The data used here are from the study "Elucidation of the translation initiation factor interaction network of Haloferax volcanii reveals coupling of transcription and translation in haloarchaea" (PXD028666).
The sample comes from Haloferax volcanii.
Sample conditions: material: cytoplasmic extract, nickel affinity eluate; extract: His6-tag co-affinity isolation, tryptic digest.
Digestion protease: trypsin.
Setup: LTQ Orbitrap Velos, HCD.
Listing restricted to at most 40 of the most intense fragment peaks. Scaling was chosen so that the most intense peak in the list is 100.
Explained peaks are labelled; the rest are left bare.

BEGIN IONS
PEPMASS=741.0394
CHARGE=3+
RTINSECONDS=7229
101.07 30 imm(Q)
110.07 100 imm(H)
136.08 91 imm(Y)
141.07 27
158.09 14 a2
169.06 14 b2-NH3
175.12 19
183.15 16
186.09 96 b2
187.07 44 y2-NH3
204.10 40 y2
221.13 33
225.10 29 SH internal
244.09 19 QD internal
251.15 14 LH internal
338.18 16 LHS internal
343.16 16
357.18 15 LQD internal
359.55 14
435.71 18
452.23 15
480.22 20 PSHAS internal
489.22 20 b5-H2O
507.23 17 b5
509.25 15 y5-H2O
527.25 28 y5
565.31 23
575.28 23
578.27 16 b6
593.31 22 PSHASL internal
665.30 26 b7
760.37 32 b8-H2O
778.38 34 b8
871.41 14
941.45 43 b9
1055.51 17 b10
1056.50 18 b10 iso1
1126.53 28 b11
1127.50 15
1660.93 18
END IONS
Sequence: ANPSHASLYNALQDVLHSVQG 99%
PTMs: none | Theoretical neutral mass: 2220.0923 Da | Intensity explained: 77% | Bond coverage: 10 of 20 | Order not fixed by the main ion series: A1-N2, P3-H5, L12-L16, H17-V19, Q20-G21